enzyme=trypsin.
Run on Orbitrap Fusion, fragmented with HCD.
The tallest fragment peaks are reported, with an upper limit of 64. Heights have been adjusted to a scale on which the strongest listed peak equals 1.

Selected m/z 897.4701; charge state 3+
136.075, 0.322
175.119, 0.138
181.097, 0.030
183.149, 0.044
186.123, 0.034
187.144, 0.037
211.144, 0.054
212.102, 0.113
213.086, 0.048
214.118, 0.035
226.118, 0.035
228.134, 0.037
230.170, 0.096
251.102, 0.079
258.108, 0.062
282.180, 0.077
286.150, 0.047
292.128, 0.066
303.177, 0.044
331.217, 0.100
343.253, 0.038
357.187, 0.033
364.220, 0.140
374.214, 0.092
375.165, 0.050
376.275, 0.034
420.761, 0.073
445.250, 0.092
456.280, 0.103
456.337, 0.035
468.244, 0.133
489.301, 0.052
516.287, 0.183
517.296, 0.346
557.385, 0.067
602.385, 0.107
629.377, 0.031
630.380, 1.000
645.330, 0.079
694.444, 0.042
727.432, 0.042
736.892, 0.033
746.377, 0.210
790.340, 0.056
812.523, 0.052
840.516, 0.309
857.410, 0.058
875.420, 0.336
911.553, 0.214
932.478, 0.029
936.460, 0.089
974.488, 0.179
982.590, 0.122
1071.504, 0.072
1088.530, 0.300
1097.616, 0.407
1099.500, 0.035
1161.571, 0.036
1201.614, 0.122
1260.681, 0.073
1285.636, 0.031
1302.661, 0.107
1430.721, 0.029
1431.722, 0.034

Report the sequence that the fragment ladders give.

The uncharged mass of the precursor at m/z 897.4701 (3+) is 2689.388 Da.

y series, reading in from the C-terminus, initial value water plus a proton (19.018):
y1 175.119: +156.101 = R
y2 303.177: +128.058 = Q
y3 374.214: +71.037 = A
y4 445.250: +71.036 = A
y5 516.287: +71.037 = A
y6 645.330: +129.043 = E
y7 746.377: +101.047 = T
y8 875.420: +129.043 = E
y9 974.488: +99.068 = V
y10 1088.530: +114.042 = N
y11 1201.614: +113.084 = L/I
y12 1302.661: +101.047 = T
y13 1430.721: +128.060 = Q
Remainder from the last y ion to MH+: 1259.67 = a gap that this step does not resolve

b series, reading in from the N-terminus, initial value a proton (1.007):
b1 331.217: +330.210 = T with the terminal +229.16
b2 517.296: +186.079 = W
b3 630.380: +113.084 = L/I
b4 727.432: +97.052 = P
b5 840.516: +113.084 = L/I
b6 911.553: +71.037 = A
b7 982.590: +71.037 = A
b8 1097.616: +115.026 = D
b9 1260.681: +163.065 = Y

For the matched peptide, [TMT6plex]-TWLPLAADYQTLNVETEAAAQR, the calculated mass is 2689.391 Da. The masses do not tell L from I, so that choice is not read from the ladders.

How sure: 99%
Fragment ions: y1+ = 175.119, y2+ = 303.177, y3+ = 374.214, y4+ = 445.250, y5+ = 516.287, y6+ = 645.330, y7+ = 746.377, y8+ = 875.420, y9+ = 974.488, y10+ = 1088.530, y11+ = 1201.614, y12+ = 1302.661, y13+ = 1430.721, b1+ = 331.217, b2+ = 517.296, b3+ = 630.380, b4+ = 727.432, b5+ = 840.516, b6+ = 911.553, b7+ = 982.590, b8+ = 1097.616, b9+ = 1260.681, y2-NH3+ = 286.150, y3-NH3+ = 357.187, y8-H2O+ = 857.410, y10-NH3+ = 1071.504, y12-NH3+ = 1285.636, a2+ = 489.301, a3+ = 602.385, a5+ = 812.523, int LP-CO = 183.149, int NV-CO = 186.123, int LP = 211.144, int NV = 214.118, int LN = 228.134, int AAD = 258.108, int PLA = 282.180, int YQ = 292.128, int PLAAD = 468.244, immonium Y = 136.075, whole tag = 230.170, y13+ isotope = 1431.722